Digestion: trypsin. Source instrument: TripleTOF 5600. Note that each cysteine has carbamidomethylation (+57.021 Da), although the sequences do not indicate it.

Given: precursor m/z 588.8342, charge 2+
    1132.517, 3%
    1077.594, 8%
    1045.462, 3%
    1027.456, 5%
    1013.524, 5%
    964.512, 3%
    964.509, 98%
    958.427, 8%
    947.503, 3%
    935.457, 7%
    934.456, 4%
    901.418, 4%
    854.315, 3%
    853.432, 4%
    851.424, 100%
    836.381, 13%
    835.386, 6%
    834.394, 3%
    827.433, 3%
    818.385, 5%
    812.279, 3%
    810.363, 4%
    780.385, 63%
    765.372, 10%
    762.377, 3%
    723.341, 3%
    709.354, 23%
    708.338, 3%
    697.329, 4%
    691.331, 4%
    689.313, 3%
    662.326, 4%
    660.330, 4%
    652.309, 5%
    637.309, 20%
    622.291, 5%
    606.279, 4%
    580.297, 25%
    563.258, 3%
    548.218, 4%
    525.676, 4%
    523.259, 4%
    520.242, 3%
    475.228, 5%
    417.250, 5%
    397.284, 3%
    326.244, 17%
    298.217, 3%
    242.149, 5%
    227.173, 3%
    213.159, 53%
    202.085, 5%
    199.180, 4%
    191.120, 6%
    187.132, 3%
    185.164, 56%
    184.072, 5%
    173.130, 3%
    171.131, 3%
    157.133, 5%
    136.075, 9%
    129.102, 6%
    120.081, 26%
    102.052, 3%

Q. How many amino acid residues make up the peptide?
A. A total of 11 residues.

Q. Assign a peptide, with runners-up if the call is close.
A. VLIAAEYNGVK
Confidence in the match: 0.99
Other candidates: none

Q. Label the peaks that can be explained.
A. y8 (851.424) | y9 (964.509) | y7 (780.385) | a2 (185.164) | b2 (213.159) | y6 (709.354) | b3 (326.244) | Y immonium (136.075) | y10 (1077.594) | y1-H2O (129.102) | y4 (417.250) | b10-NH3 (1013.524) | y6-H2O (691.331) | y8-NH3 (834.394) | b4 (397.284) | y7-H2O (762.377)